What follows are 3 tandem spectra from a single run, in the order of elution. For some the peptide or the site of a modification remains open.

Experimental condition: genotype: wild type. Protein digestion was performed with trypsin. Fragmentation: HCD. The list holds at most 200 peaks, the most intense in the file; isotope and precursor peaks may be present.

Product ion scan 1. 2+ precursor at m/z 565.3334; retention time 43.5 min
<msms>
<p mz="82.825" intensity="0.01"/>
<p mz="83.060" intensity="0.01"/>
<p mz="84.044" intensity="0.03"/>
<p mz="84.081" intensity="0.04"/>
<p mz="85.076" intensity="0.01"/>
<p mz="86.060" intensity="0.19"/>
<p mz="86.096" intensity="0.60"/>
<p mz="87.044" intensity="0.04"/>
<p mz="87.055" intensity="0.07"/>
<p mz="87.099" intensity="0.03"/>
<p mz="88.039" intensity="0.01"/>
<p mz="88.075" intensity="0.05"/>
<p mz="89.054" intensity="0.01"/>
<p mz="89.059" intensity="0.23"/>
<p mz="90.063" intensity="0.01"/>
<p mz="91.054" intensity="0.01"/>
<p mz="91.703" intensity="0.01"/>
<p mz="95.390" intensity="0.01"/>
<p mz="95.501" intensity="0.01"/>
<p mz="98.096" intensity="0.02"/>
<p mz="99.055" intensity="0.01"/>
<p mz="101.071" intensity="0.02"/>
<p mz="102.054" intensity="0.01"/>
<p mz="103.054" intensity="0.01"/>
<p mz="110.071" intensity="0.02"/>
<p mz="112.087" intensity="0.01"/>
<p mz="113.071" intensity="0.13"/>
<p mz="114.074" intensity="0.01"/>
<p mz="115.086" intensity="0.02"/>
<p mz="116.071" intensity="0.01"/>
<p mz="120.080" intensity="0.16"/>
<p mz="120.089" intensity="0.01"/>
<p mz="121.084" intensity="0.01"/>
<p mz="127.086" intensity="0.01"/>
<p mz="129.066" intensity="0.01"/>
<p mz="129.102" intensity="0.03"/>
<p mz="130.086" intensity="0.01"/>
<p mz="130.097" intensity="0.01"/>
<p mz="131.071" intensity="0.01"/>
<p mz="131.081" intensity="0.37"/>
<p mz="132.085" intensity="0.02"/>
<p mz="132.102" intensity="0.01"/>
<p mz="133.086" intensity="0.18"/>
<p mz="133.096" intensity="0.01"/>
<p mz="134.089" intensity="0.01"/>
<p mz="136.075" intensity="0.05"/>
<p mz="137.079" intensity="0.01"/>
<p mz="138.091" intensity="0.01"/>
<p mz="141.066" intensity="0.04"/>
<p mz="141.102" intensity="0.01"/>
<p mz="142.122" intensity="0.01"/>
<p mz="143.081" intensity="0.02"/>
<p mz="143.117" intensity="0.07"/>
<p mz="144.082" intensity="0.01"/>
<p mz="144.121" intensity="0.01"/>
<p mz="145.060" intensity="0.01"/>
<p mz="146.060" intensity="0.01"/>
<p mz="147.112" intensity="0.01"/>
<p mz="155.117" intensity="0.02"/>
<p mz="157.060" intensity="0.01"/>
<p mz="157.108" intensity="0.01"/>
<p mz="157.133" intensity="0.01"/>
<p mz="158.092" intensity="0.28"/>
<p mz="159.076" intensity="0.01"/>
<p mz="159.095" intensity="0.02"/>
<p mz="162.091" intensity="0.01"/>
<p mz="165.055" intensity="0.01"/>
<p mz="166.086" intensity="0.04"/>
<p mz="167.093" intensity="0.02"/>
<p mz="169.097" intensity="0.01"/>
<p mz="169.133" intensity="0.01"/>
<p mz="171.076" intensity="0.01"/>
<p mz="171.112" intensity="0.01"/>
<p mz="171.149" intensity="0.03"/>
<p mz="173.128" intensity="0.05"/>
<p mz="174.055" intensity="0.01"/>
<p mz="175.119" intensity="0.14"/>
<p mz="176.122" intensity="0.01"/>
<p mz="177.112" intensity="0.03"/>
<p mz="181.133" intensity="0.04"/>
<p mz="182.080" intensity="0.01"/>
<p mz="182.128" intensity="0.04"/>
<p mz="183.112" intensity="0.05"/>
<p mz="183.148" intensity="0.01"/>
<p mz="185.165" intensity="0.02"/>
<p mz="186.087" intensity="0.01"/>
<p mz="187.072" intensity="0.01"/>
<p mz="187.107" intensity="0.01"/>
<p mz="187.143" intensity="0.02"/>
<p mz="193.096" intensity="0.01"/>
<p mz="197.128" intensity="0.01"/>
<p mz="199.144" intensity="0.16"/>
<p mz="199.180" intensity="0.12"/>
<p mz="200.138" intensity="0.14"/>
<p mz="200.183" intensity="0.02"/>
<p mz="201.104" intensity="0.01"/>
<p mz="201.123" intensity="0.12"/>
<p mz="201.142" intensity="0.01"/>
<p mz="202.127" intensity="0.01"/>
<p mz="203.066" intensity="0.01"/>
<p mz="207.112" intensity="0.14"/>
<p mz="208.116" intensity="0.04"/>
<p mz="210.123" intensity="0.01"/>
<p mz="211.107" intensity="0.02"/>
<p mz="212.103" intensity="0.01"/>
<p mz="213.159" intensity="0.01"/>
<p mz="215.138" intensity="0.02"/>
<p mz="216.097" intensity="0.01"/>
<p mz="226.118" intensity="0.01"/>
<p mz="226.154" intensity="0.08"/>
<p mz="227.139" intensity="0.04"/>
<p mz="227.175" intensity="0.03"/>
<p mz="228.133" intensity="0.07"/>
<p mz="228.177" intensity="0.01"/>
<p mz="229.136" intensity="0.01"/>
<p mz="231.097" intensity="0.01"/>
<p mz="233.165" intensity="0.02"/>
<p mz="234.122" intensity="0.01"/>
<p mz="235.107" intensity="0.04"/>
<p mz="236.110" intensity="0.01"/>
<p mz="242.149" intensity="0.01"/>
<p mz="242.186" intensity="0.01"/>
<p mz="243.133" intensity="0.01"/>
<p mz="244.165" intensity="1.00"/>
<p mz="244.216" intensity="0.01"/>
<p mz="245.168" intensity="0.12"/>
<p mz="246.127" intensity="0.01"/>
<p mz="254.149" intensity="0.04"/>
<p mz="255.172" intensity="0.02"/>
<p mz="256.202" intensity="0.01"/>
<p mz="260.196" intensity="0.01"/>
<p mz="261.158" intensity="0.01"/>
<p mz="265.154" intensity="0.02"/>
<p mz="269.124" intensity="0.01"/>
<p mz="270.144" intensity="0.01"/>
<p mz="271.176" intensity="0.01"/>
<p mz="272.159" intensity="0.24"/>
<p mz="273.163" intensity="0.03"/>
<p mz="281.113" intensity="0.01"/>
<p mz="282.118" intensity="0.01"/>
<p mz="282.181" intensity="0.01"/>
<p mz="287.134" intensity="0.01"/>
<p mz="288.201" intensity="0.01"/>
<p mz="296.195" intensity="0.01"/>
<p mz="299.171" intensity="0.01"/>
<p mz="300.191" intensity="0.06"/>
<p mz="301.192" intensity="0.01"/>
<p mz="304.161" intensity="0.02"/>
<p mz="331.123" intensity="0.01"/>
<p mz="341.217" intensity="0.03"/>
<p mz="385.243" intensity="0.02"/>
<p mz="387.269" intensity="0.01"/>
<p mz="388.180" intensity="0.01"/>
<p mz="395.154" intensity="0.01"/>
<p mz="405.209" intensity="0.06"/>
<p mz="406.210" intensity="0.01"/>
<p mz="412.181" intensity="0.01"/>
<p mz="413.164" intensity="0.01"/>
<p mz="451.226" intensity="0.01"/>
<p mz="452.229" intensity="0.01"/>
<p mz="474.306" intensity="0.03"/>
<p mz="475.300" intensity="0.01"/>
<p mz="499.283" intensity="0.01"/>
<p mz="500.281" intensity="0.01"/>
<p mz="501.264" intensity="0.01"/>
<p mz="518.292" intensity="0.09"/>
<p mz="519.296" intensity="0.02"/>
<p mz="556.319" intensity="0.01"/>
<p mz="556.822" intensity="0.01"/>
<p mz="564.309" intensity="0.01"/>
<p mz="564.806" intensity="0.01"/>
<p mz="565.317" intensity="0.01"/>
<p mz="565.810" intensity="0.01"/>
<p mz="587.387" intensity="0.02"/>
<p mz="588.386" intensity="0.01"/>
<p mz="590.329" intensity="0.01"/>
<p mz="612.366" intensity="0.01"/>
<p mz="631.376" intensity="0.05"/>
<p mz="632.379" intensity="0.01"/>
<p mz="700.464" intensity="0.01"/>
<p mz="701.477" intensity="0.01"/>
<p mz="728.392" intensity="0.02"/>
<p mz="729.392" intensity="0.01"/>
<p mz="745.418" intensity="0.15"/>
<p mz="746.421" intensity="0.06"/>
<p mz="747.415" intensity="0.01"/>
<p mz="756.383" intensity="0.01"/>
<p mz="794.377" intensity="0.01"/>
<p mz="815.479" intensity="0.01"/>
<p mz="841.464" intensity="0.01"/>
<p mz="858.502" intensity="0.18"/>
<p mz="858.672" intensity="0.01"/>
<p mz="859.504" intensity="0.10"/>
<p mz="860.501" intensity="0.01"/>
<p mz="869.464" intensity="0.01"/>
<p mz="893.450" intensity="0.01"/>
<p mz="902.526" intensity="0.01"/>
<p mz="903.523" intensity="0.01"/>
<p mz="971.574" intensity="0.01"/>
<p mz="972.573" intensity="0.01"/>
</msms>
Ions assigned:
m/z 244.165: a_2
m/z 86.096: imm L/I
m/z 131.081: a_1
m/z 158.092: y_1-NH3
m/z 272.159: b_2
m/z 858.502: y_7
m/z 745.418: y_6
m/z 175.119: y_1
m/z 200.138: int IN-CO
m/z 199.180: int LI-CO
m/z 245.168: a_2 M+1
m/z 859.504: y_7 M+1
m/z 518.292: y_4
m/z 228.133: int IN
m/z 87.055: imm N
m/z 746.421: y_6 M+1
m/z 405.209: y_3
m/z 631.376: y_5
m/z 254.149: b_2-H2O
m/z 84.044: imm E-H2O
m/z 227.175: int LI
m/z 87.099: imm L/I M+1
m/z 341.217: int LIN
m/z 273.163: b_2 M+1
m/z 215.138: int LT
m/z 519.296: y_4 M+1
m/z 728.392: y_6-NH3
m/z 304.161: y_2
m/z 187.143: int LT-CO
m/z 159.095: y_1-NH3 M+1
m/z 200.183: int LI-CO M+1
m/z 385.243: b_3
m/z 132.085: a_1 M+1
m/z 388.180: y_3-NH3
m/z 632.379: y_5 M+1
m/z 197.128: int LT-H2O
m/z 102.054: imm E
m/z 406.210: y_3 M+1
m/z 231.097: int TE
m/z 287.134: y_2-NH3
m/z 159.076: b_1
m/z 176.122: y_1 M+1
m/z 112.087: imm R-NH3
m/z 501.264: y_4-NH3
m/z 157.108: y_1-H2O
m/z 556.822: prec-NH3++
m/z 500.281: y_4-H2O
m/z 229.136: int IN M+1
m/z 499.283: b_4
m/z 612.366: b_5
m/z 228.177: int LI M+1
m/z 860.501: y_7 M+2
m/z 729.392: y_6-NH3 M+1
Suggested sequence: [+57.0215]-TLINILTER
Certainty: fair
Alternatives: none
Observed mass: 1128.652 Da

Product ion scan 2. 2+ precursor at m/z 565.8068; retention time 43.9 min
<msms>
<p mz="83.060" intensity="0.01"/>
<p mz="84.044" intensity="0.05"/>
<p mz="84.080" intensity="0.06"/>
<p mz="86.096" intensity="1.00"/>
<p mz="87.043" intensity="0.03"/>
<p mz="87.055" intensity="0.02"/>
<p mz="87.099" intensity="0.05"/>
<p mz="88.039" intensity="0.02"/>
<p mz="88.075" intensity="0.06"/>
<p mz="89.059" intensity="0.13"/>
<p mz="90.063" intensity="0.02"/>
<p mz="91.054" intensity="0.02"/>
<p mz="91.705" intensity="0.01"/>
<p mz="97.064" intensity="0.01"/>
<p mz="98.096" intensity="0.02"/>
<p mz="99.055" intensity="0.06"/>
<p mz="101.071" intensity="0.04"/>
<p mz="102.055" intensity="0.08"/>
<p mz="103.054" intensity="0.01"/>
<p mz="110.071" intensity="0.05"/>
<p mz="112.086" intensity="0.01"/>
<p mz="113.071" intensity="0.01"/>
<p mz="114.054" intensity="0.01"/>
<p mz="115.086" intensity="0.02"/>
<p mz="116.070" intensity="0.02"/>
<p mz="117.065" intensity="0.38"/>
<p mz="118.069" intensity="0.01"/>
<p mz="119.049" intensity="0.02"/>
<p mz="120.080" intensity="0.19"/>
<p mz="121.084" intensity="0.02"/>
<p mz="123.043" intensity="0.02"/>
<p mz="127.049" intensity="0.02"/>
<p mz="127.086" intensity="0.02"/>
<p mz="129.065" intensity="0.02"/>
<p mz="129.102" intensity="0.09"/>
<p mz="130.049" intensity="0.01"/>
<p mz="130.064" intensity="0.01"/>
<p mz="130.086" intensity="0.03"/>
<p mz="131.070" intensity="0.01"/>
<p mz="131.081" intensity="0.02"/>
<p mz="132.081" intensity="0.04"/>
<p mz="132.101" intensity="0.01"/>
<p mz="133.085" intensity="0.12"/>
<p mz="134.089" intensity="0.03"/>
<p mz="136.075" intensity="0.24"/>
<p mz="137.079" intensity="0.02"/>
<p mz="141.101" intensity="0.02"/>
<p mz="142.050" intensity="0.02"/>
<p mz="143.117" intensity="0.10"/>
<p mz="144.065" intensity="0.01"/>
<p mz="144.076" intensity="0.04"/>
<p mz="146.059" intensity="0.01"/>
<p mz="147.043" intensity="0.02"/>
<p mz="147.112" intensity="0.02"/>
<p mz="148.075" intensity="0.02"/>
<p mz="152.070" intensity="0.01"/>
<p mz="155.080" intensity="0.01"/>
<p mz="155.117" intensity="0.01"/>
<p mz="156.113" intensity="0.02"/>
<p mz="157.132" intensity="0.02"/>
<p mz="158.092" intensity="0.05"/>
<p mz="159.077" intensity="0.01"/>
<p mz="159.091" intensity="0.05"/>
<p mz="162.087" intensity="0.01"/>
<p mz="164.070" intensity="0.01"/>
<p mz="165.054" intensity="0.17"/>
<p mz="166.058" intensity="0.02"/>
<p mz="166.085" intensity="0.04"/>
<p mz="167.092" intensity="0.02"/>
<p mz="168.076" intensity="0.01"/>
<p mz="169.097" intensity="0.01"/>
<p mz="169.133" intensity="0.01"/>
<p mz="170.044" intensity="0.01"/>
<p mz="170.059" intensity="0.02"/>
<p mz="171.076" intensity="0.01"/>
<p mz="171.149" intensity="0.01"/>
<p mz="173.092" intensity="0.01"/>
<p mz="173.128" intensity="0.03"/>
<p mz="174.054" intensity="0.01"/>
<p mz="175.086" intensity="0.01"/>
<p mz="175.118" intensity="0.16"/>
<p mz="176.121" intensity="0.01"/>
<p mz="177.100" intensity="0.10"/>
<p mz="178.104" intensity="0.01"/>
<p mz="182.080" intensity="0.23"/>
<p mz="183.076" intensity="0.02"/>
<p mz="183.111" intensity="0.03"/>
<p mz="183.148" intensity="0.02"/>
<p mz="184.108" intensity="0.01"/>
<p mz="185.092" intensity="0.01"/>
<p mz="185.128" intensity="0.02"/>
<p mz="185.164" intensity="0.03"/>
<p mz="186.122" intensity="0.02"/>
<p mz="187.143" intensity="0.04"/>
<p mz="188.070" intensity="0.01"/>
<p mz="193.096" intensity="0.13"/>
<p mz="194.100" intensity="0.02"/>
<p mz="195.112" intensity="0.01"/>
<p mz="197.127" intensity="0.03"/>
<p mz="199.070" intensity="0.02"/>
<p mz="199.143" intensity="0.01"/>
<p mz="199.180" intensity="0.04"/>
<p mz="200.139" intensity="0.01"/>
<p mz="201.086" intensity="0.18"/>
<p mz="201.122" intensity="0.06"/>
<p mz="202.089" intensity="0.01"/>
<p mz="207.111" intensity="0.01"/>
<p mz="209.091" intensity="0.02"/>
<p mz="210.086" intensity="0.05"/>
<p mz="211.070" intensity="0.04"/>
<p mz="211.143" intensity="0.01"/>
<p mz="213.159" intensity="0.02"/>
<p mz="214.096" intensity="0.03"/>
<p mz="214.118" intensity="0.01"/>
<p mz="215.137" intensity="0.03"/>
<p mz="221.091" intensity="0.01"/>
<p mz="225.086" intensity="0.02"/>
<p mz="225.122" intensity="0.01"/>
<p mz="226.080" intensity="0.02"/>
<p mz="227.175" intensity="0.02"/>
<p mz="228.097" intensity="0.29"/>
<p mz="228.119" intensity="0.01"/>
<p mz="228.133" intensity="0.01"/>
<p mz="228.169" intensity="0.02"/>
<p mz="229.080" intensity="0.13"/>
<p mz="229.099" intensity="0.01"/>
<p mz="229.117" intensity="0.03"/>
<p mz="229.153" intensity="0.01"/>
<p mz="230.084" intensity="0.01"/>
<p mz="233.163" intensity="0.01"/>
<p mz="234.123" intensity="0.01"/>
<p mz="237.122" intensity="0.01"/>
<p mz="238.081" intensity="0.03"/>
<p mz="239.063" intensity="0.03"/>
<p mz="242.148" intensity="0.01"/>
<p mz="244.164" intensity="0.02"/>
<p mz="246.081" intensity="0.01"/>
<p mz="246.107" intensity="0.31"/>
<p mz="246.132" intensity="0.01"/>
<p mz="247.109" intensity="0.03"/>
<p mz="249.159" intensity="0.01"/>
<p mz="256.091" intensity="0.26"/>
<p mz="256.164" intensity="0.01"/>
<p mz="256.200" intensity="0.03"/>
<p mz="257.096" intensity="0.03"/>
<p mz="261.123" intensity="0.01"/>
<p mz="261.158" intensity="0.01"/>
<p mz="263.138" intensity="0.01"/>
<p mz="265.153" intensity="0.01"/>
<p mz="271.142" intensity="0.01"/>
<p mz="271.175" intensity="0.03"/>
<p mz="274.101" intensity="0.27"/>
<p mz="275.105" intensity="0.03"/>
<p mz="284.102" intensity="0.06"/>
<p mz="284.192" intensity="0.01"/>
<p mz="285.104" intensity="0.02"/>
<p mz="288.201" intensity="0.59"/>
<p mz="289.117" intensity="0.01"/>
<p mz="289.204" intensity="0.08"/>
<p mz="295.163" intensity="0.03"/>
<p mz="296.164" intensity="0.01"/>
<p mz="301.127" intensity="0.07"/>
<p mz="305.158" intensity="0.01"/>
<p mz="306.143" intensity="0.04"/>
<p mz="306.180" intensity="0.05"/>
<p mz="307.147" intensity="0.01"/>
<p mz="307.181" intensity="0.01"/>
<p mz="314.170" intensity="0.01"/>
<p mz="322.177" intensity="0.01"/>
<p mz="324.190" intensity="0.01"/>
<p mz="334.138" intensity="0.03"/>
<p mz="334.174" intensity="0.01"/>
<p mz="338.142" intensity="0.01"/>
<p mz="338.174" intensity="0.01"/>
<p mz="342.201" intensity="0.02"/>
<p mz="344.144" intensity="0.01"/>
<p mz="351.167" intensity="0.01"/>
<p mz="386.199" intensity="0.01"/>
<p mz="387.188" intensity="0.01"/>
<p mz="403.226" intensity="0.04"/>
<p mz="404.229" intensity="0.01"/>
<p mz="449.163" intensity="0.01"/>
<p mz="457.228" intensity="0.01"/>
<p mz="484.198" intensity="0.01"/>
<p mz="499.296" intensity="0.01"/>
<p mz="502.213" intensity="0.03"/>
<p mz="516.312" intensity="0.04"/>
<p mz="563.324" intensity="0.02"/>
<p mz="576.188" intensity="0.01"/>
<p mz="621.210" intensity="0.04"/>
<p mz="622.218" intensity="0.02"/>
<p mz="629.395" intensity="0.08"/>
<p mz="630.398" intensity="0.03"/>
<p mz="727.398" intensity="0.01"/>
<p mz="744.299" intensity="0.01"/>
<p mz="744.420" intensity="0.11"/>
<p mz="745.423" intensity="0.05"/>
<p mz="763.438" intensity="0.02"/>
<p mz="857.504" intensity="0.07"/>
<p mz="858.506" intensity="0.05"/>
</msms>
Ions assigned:
m/z 86.096: imm L/I
m/z 288.201: y_2
m/z 117.065: a_1
m/z 246.107: a_2
m/z 274.101: b_2
m/z 256.091: b_2-H2O
m/z 175.118: y_1
m/z 744.420: y_6
m/z 102.055: imm E
m/z 289.204: y_2 M+1
m/z 629.395: y_5
m/z 857.504: y_7
m/z 201.122: int ID-CO
m/z 87.099: imm L/I M+1
m/z 745.423: y_6 M+1
m/z 158.092: y_1-NH3
m/z 84.044: imm E-H2O
m/z 858.506: y_7 M+1
m/z 199.180: int LL-CO
m/z 403.226: y_3
m/z 516.312: y_4
m/z 630.398: y_5 M+1
m/z 502.213: b_4
m/z 271.175: y_2-NH3
m/z 275.105: b_2 M+1
m/z 229.117: int ID
m/z 247.109: a_2 M+1
m/z 257.096: b_2-H2O M+1
m/z 227.175: int LL
m/z 342.201: int IDL
m/z 88.039: imm D
m/z 118.069: a_1 M+1
m/z 112.086: imm R-NH3
m/z 387.188: b_3
m/z 404.229: y_3 M+1
m/z 457.228: int DLLD
m/z 386.199: y_3-NH3
m/z 176.121: y_1 M+1
m/z 484.198: b_4-H2O
m/z 727.398: y_6-NH3
Suggested sequence: [+57.0215]-SEIDLLDIR
Certainty: fair
Alternatives: none
Observed mass: 1129.599 Da

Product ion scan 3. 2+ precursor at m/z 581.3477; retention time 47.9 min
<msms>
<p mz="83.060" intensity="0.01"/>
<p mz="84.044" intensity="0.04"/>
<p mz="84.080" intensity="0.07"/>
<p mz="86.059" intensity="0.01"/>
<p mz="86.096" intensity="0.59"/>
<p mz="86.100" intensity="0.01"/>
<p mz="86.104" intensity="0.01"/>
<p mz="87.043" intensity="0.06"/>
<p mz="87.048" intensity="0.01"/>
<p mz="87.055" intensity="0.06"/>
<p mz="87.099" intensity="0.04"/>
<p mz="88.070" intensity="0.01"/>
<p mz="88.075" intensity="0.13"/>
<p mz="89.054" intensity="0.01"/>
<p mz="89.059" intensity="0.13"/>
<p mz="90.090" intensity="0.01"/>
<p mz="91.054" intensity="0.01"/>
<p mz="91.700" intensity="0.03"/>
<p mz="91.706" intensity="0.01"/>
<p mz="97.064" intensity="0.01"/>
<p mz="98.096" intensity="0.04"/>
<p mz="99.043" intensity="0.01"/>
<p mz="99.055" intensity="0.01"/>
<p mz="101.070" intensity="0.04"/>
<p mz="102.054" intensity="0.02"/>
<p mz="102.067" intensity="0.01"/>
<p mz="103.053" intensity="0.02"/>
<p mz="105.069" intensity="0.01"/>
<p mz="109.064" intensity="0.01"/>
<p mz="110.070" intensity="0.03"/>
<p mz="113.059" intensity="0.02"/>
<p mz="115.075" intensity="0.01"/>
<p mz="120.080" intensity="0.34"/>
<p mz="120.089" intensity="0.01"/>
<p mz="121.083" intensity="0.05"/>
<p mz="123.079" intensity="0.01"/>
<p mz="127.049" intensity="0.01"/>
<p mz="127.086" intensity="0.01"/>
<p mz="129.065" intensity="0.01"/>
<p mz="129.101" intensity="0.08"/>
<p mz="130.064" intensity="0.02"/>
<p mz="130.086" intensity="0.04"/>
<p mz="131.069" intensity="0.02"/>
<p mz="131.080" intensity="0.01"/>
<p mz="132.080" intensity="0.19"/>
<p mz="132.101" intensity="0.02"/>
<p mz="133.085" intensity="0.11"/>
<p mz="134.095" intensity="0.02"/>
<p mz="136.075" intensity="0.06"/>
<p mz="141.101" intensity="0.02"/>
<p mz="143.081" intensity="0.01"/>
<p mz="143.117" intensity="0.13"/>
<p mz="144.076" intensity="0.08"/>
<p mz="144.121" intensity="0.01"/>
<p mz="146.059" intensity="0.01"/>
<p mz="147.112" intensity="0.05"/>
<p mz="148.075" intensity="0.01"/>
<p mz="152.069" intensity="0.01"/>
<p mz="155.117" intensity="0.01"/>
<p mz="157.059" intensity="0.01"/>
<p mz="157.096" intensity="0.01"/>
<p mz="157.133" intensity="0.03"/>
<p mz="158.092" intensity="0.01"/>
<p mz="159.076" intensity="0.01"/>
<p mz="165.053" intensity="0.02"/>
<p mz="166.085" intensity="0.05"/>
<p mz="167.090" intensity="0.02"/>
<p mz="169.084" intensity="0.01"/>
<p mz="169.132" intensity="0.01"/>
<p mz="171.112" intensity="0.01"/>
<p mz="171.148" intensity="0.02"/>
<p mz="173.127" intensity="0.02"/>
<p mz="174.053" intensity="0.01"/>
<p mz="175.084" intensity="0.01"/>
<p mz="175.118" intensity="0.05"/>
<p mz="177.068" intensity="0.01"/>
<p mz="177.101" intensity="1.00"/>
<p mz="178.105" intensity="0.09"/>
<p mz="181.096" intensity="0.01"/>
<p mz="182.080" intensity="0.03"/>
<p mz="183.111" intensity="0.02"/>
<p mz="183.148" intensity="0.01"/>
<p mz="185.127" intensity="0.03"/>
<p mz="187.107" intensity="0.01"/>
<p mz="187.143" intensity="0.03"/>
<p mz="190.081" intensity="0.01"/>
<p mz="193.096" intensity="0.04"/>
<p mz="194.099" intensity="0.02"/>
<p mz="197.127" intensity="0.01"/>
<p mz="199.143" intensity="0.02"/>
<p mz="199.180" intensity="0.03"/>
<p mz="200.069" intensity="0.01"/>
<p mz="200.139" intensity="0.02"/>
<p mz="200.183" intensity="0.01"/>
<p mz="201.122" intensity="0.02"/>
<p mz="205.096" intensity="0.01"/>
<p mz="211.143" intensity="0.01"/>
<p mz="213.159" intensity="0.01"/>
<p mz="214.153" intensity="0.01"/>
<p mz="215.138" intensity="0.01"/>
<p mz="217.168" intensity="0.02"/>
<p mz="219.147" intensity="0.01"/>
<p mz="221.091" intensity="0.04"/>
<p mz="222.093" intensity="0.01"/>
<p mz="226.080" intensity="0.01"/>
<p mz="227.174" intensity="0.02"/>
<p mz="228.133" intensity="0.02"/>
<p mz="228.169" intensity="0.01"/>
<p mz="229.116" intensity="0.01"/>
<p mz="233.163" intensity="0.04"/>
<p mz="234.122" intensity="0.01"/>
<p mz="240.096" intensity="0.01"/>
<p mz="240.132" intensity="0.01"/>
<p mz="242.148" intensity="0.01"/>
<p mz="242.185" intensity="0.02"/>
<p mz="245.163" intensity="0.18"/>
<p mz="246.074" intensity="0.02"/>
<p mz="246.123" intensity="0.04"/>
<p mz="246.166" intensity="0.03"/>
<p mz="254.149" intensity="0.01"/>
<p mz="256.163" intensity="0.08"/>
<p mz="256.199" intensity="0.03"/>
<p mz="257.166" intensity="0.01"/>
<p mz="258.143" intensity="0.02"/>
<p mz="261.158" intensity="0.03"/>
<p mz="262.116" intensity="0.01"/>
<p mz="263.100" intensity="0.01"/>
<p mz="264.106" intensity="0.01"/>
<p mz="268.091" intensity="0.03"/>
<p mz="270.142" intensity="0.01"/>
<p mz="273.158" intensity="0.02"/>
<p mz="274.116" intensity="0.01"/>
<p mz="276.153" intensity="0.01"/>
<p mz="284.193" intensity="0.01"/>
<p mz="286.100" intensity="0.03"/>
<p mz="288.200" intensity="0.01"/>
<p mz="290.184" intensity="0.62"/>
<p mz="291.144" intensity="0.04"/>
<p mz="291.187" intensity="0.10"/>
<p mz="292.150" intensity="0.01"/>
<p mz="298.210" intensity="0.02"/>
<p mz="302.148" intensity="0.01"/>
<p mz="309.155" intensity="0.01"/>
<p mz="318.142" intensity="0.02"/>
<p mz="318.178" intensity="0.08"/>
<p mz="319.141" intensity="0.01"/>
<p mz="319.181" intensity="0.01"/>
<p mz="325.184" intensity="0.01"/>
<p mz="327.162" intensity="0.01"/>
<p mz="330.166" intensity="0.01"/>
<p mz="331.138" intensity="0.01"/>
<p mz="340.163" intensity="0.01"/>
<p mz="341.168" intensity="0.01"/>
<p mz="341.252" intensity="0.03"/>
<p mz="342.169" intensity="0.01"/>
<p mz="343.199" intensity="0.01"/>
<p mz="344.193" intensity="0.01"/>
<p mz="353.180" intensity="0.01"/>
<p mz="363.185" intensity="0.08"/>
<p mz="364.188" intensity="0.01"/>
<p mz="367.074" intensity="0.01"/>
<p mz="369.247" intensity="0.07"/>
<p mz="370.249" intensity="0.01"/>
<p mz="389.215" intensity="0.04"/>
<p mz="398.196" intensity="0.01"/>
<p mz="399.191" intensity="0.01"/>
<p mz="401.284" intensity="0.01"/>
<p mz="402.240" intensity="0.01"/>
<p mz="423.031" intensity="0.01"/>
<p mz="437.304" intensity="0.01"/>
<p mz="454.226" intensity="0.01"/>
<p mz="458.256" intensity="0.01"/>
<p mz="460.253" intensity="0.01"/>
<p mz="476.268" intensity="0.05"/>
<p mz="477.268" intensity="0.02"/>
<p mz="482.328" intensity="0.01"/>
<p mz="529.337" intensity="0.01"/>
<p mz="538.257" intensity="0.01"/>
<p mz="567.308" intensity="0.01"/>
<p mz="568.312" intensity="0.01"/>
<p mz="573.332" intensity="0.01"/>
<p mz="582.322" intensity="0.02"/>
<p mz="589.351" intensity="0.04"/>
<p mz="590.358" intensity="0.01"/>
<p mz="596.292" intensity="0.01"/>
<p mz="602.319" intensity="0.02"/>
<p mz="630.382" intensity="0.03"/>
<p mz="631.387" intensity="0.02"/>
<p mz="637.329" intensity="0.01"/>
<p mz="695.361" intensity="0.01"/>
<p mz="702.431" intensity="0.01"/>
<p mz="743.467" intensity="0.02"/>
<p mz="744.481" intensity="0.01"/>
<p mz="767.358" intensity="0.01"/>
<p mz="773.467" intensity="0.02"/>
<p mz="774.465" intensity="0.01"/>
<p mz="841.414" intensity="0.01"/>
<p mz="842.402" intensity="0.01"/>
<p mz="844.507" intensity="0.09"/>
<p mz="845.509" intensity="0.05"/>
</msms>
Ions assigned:
m/z 177.101: a_1
m/z 290.184: a_2
m/z 86.096: imm L/I
m/z 120.080: imm F
m/z 291.187: a_2 M+1
m/z 844.507: y_8
m/z 178.105: a_1 M+1
m/z 318.178: b_2
m/z 363.185: y_3
m/z 129.101: y_1-H2O
m/z 256.163: int IAA
m/z 369.247: int IAAI
m/z 84.080: imm K-NH3
m/z 476.268: y_4
m/z 147.112: y_1
m/z 845.509: y_8 M+1
m/z 121.083: imm F M+1
m/z 84.044: imm E-H2O
m/z 389.215: b_3
m/z 589.351: y_5
m/z 130.086: y_1-NH3
m/z 199.180: int II-CO
m/z 185.127: int IA
m/z 157.133: int IA-CO
m/z 227.174: int II
m/z 102.054: imm E
m/z 773.467: y_7
m/z 298.210: int AII
m/z 201.122: int LS
m/z 183.111: int LS-H2O
m/z 477.268: y_4 M+1
m/z 258.143: y_2-H2O
m/z 173.127: int LS-CO
m/z 460.253: b_4
m/z 257.166: int IAA M+1
m/z 458.256: y_4-H2O
m/z 590.358: y_5 M+1
m/z 702.431: y_6
m/z 370.249: int IAAI M+1
m/z 364.188: y_3 M+1
m/z 143.081: int AA
m/z 330.166: int LSE
m/z 774.465: y_7 M+1
m/z 319.181: b_2 M+1
m/z 573.332: b_5
m/z 205.096: b_1
m/z 200.183: int II-CO M+1
m/z 276.153: y_2
Suggested sequence: [+57.0215]-FIAAIILSEK
Certainty: fair
Alternatives: none
Observed mass: 1160.681 Da